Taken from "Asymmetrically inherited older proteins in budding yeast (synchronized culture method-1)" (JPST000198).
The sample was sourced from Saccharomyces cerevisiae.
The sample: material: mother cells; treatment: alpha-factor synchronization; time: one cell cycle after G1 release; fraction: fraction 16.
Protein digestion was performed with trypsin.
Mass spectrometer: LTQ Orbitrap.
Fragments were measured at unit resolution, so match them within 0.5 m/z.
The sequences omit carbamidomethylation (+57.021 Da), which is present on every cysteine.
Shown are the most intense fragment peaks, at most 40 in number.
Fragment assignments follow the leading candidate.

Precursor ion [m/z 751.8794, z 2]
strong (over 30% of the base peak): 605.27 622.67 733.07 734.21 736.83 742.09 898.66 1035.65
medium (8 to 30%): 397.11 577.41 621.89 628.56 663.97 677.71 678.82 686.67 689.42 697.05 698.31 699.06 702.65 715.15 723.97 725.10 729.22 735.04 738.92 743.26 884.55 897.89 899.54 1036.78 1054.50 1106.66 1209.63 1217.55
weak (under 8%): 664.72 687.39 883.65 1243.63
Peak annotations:
898.66 y8
1035.65 y9 +H
1106.66 y10 +A
1243.63 y11 +H
622.67 y11++
397.11 b3 +VCH
605.27 b5 +AH
577.41 a5
899.54 y8 isotope
1036.78 y9 isotope
Proposed peptide: VCHAHPTLSEAFK[Label:13C(6)], 0.85; anything else, 0.15
Error: -0.0 ppm
Bonds covered: 4 of 12
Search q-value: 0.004
Precursor neutral mass: 1501.744 Da
Order taken from the database: V1-C2, P6-K13